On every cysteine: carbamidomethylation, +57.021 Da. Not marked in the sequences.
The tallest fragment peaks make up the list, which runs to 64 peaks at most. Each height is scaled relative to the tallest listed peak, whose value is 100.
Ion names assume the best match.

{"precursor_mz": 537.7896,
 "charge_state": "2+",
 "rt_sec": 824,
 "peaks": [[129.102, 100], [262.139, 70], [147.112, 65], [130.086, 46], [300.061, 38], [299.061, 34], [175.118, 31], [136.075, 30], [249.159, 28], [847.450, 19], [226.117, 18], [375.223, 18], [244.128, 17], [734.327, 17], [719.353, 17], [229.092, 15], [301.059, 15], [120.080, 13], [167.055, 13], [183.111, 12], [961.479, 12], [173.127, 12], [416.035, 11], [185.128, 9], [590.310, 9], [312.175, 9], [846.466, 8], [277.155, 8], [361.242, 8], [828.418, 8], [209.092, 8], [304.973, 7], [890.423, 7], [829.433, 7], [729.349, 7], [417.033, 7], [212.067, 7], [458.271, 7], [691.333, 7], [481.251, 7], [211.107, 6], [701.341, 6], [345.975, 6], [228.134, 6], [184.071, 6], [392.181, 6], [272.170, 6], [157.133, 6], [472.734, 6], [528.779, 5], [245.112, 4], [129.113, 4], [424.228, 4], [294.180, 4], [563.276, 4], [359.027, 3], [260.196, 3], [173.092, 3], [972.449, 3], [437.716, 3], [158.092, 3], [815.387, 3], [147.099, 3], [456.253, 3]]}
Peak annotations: y1 +K at 147.112, y2 +L at 260.196, y3 +T at 361.242, y5 +ND at 590.310, y6 +E at 719.353, y7 +K at 847.450, y7^2 at 424.228, y8 +N at 961.479, y8^2 at 481.251, b2 +LN at 228.134, b7 at 815.387, y1-H2O at 129.102, y1-NH3 at 130.086, y6-H2O at 701.341, y7-H2O at 829.433, y8-NH3^2 at 472.734, b2-NH3 at 211.107, prec-H2O^2 at 528.779
Candidates, best first:
#1 LNKENDTLK (99%)
Modifications: none
Elemental formula: C45H79N13O17
Calculated mass: 1073.5717 Da
Precursor error: -6.5 ppm
Explained intensity: 37%
Protein: Golgi reassembly-stacking protein 1 (Gorasp1, Q91X51)
Location: 47-55
Organism: Mus musculus
Observed mass: 1073.565 Da
Order not fixed by the main ion series: N5-D6

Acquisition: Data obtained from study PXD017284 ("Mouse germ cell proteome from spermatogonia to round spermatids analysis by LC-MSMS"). Biological source: Mus musculus. The sample: material: male germ cells; fraction: fraction 1. Protease for the digest: trypsin. Acquired on Q Exactive HF with HCD.